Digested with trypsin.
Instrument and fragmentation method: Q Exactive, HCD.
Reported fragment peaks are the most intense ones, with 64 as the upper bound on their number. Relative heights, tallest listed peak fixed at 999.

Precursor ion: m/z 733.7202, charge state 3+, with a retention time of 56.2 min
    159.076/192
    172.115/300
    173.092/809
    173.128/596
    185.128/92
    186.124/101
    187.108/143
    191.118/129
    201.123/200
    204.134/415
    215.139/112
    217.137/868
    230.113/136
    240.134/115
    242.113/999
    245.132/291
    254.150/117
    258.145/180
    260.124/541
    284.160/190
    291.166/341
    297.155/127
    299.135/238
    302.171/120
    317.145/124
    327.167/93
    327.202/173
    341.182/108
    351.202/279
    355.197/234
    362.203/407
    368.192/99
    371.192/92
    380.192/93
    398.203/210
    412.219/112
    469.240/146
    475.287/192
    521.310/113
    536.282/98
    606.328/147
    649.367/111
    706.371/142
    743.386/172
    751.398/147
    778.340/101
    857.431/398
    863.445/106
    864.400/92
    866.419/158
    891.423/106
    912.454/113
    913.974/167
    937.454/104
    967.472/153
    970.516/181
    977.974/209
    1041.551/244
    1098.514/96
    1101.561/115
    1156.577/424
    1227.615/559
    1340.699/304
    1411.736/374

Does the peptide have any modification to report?
No.

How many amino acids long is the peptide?
Residue count: 23.

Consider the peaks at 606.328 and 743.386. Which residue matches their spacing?
The gap comes to 137.058. The residue that fits is histidine (H), residue mass 137.059.

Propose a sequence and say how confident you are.
TASITGASVALADAINHMIASGK
P(correct): 0.99
Competing matches: n/a

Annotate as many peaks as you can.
[(159.076, "internal-AS"), (173.092, "b2"), (173.128, "internal-SI-CO"), (185.128, "internal-AL"), (186.124, "y2-H2O"), (187.108, "y2-NH3"), (201.123, "internal-SI"), (204.134, "y2"), (215.139, "internal-IT"), (217.137, "internal-MI-CO"), (230.113, "internal-TGA"), (240.134, "internal-ASV-H2O"), (242.113, "b3-H2O"), (245.132, "internal-MI"), (258.145, "internal-ASV"), (260.124, "b3"), (284.160, "internal-SIT-H2O"), (291.166, "y3"), (302.171, "internal-SIT"), (317.145, "internal-TGAS"), (355.197, "b4-H2O"), (362.203, "y4"), (371.192, "internal-ALAD"), (475.287, "y5"), (606.328, "y6"), (706.371, "y14 2+"), (743.386, "y7"), (857.431, "y8"), (863.445, "y18 2+"), (913.974, "y19 2+"), (970.516, "y9"), (1041.551, "y10"), (1156.577, "y11"), (1227.615, "y12"), (1340.699, "y13"), (1411.736, "y14")]

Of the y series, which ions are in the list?
y2, y3, y4, y5, y6, y7, y8, y9, y10, y11, y12, y13, y14, y18 and y19.

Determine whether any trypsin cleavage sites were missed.
No missed sites.

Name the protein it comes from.
Ribonuclease PH (rph, B6EPI9), residues 127 to 149.

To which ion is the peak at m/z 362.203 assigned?
The peak at m/z 362.203 is the ion y4, which here means the last 4 residues (ASGK), charge 1+.